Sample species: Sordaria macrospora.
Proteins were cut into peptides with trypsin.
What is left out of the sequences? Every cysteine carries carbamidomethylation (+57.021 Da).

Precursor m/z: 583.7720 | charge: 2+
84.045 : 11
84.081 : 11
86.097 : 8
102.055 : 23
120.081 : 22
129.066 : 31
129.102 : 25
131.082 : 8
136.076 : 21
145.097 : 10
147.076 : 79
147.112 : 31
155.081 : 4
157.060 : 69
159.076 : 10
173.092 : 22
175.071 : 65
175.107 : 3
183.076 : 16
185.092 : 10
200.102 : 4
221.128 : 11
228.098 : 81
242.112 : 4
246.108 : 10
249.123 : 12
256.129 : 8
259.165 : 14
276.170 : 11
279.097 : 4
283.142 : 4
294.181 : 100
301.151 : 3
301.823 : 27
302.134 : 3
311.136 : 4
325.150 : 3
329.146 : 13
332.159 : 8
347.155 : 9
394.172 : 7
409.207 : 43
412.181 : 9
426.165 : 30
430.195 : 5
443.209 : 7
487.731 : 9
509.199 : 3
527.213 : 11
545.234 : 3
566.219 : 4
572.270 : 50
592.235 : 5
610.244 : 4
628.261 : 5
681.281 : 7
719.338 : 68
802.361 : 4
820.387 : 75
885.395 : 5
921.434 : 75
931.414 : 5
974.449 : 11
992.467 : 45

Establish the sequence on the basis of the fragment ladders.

Neutral precursor mass: 1165.529 Da, from m/z 583.7720 at charge 2+.

y ladder as read from the C-terminus, with water plus a proton (19.018) as the base:
y1 147.112: +128.094 = K
y2 294.181: +147.069 = F
y3 409.207: +115.026 = D
y4 572.270: +163.063 = Y
y5 719.338: +147.068 = F
y6 820.387: +101.049 = T
y7 921.434: +101.047 = T
y8 992.467: +71.033 = A
From the last y ion to the whole peptide (MH+): 174.07 = possibly S + S

b series from the N-terminal end, starting value H+ (1.007):
b2 175.071: +174.064 = possibly S + S
b3 246.108: +71.037 = A
b4 347.155: +101.047 = T

Result: <gap 174.064>ATTFYDFK, incomplete where a mass is shown.

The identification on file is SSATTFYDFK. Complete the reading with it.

SS accounts for the 174.064 gap (calc. 174.064).
Peptide mass: 1165.529 Da (calculated).

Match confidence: very strong
Annotation: 294.181 y(2), 228.098 b(3)-H2O, 147.076 a(2), 921.434 y(7), 820.387 y(6), 157.060 b(2)-H2O, 719.338 y(5), 175.071 b(2), 572.270 y(4), 992.467 y(8), 409.207 y(3), 147.112 y(1), 426.165 internal-FYD, 129.102 y(1)-H2O, 120.081 immonium F, 173.092 internal-AT, 136.076 immonium Y, 329.146 b(4)-H2O, 249.123 internal-TF, 221.128 internal-TF-CO, 276.170 y(2)-H2O, 84.081 immonium K-NH3, 527.213 internal-TFYD, 246.108 b(3), 145.097 internal-AT-CO, 159.076 internal-SA, 487.731 y(8)-H2O^2, 347.155 b(4), 131.082 internal-SA-CO, 430.195 b(5)-H2O, 311.136 internal-FY, 283.142 internal-FY-CO, 155.081 internal-AT-H2O, 279.097 internal-YD